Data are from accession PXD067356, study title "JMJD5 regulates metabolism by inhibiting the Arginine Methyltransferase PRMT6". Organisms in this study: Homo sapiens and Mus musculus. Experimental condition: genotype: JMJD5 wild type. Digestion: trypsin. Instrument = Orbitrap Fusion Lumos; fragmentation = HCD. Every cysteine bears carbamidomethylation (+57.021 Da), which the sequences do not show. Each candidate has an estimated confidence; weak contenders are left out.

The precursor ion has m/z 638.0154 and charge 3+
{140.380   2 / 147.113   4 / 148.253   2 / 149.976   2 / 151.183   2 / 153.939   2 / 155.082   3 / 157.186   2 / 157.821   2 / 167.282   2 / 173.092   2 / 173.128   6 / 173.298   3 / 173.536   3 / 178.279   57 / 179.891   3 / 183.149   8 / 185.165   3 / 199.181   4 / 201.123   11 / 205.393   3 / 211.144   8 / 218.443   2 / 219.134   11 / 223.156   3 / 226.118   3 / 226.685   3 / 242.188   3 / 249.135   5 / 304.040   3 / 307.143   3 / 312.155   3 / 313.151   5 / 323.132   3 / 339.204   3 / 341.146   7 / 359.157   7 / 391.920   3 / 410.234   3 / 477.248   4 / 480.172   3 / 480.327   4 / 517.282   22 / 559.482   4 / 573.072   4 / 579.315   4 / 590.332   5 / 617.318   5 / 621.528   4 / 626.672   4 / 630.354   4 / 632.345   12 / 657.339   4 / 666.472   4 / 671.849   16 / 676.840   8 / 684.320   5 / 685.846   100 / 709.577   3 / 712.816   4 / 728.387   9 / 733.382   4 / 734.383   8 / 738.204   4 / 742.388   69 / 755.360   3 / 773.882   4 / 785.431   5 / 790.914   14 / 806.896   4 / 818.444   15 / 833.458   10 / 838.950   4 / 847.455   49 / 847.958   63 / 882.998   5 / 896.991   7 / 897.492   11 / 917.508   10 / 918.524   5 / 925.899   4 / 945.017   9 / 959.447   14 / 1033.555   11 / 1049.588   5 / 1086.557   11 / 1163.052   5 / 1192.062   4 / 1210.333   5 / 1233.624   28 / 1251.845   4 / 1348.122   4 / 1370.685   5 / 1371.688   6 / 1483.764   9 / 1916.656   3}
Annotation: b(11)++ 685.846, b(12)++ 742.388, b(14)++ 13C 847.958, b(14)++ 847.455, b(10) 1233.624, b(13)++ 790.914, precursor-NH3+++ 632.345, y(2) 219.134, b(15)++ 13C 897.492, b(9) 1086.557, y(2)-H2O 201.123, b(12) 1483.764, internal-PL 211.144, internal-PL-CO 183.149, b(11)-H2O++ 676.840, b(15)++ 896.991, b(11) 13C 1371.688, b(10)++ 617.318, b(11) 1370.685, b(12)-H2O++ 733.382, b(4) 480.327, b(14)-NH3++ 838.950
Candidates:
1. RPLIFDTNEFHIPLVT: confident
Mods: none
Precursor error: -0.6 ppm
Explained intensity: 52%
Backbone bonds with an ion: 8 of 15
From protein: DNA-directed RNA polymerase III subunit RPC1 (POLR3A, O14802)
Taxon: Homo sapiens
Precursor neutral mass: 1911.024 Da
Residues whose order the peaks leave open: R1-I4, F5-E9